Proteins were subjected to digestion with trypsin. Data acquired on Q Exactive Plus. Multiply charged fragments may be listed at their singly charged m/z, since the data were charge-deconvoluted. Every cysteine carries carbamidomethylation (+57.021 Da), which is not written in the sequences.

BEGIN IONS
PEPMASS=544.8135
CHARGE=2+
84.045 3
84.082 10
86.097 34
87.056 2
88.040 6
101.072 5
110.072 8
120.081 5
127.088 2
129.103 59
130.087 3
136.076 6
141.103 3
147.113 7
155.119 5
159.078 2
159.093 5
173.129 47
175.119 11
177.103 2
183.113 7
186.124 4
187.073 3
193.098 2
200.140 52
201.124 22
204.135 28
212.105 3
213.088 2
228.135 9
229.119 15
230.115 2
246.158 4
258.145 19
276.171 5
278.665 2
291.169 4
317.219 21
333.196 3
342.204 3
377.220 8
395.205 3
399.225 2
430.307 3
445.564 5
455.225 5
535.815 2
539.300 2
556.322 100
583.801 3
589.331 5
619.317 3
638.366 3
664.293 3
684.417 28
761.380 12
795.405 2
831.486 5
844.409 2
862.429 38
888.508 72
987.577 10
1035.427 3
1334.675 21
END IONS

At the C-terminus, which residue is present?
R, arginine.

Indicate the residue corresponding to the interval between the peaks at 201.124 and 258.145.
A difference of 57.021 is observed; it matches glycine (G), residue mass 57.021.

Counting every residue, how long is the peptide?
Residue count: 11.

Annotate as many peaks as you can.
[(175.119, "y1 +R"), (556.322, "y6"), (278.665, "y6++"), (684.417, "y7 +K"), (831.486, "y8 +F"), (888.508, "y9 +G"), (987.577, "y10 +V"), (201.124, "b2 +TV"), (258.145, "b3 +G"), (539.300, "y6-NH3"), (183.113, "b2-H2O"), (173.129, "a2"), (535.815, "parent-H2O++"), (276.171, "internal FK"), (84.082, "imm. K-NH3"), (120.081, "imm. F")]

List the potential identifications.
TVGFKPAGGVR
Assignment confidence: firm, 99%

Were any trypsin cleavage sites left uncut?
None present.

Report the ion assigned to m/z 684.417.
The peak at m/z 684.417 is y7: the last 7 residues (KPAGGVR), charge 1+.